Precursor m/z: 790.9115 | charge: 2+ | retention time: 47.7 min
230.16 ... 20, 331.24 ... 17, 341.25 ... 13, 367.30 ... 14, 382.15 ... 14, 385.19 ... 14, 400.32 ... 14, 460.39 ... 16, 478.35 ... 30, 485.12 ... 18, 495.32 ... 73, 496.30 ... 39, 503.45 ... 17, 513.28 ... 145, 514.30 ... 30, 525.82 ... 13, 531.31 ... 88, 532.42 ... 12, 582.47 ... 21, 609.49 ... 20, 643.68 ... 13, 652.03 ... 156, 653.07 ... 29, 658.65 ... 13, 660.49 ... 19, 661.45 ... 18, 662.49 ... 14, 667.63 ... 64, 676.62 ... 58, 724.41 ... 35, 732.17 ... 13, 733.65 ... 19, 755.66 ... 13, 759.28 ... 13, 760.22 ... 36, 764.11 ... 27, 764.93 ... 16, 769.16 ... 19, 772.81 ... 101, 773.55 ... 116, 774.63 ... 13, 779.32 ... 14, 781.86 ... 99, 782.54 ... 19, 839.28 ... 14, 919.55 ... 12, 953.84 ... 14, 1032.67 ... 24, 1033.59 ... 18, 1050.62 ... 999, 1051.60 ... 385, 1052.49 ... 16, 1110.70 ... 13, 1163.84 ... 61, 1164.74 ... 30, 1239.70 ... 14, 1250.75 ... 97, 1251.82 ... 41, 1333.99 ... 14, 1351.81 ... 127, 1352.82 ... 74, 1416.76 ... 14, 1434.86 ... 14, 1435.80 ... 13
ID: TQTSLPTQDTFTIK
Chance of being right: 99%
Next best: n/a
Precursor mass error: -0.6 ppm
Intensity explained: 67%
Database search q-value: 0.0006
From protein: DUF3472 domain-containing protein (SAMN02745229_00691, A0A1M5U1K8)
Stretches of unproven order: T1-Q2, P6-Q8, T10-K14
Matched peaks:
- 609.49: y5
- 724.41: y6
- 1050.62: y9
- 1163.84: y10
- 582.47: y10++
- 1250.75: y11
- 1351.81: y12
- 676.62: y12++
- 531.31: b5
- 1032.67: y9-H2O
- 667.63: y12-H2O++
- 513.28: b5-H2O
- 781.86: precursor-H2O++
- 532.42: b5 13C
- 1051.60: y9 13C
- 1164.74: y10 13C
- 1251.82: y11 13C
- 1352.82: y12 13C

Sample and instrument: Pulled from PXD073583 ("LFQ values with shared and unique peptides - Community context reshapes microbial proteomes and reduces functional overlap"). Synthetic consortia of gut-derived bacteria were grown as single cultures, pairwise cultures and four-member communities in YCFA medium with wheat straw fiber or fructose as the carbon source. Proteomes of cell pellets and supernatants were profiled to test how community partners, versus carbon source, shape each species' protein abundance and functional overlap. Recorded for this sample: medium: YCFA medium. The peptides come from proteins digested with trypsin. The technique used to fragment the peptides was CID. Fragments were measured at unit resolution, so match them within 0.5 m/z.